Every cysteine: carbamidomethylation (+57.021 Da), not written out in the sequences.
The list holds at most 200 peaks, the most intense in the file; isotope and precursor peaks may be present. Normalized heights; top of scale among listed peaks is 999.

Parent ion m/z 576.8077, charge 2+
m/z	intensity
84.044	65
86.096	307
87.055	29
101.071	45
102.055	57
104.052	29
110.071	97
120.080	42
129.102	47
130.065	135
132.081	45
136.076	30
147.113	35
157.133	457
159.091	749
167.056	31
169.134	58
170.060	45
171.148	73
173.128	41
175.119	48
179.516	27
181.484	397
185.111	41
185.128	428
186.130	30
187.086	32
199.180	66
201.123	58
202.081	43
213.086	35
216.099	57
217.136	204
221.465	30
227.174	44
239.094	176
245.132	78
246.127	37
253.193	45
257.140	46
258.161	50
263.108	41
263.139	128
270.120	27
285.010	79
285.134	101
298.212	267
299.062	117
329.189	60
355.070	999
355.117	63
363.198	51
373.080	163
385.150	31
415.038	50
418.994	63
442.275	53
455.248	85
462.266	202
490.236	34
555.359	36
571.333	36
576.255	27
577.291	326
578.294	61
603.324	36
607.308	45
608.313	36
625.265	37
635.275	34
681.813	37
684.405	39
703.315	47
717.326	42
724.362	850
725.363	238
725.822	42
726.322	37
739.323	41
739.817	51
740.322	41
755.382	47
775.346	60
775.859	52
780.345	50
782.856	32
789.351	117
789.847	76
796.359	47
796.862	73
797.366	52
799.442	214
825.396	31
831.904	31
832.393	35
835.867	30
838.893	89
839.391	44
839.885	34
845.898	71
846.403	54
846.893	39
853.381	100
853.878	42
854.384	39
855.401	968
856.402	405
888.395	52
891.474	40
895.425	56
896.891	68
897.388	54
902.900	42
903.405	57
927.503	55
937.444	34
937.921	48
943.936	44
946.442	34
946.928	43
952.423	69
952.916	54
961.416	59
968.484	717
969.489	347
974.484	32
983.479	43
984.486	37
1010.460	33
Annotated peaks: y1 +R 175.119 | y3 +TS 363.198 | y4 +V 462.266 | y6 +FD 724.362 | y7 +M 855.401 | y8 +I 968.484 | b2 +AI 185.128 | b3 +I 298.212 | a2 157.133 | imm(L/I) 86.096 | imm(M) 104.052 | imm(F) 120.080 | b2 isotope 186.130 | y6 isotope 725.363 | y7 isotope 856.402 | y8 isotope 969.489
What it could be:
#1 AIIMFDVTSR, 99%
Calculated mass: 1151.6009 Da
Intensity explained: 38%
Backbone bonds with an ion: 6 of 9
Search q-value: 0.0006
Organism: Homo sapiens
Cleavage: one end was not made by the enzyme
Residues the ladder does not order: A1-I2, F5-D6, T8-S9

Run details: This sample is of Homo sapiens origin. Recorded for this sample: strain: HEK293T; material: cells; genotype: overexpression of FLAG-tagged LARS; extract: anti-FLAG affinity purification, in-gel digest of LARS band. Proteolysis was carried out with trypsin. Instrument | Orbitrap Eclipse.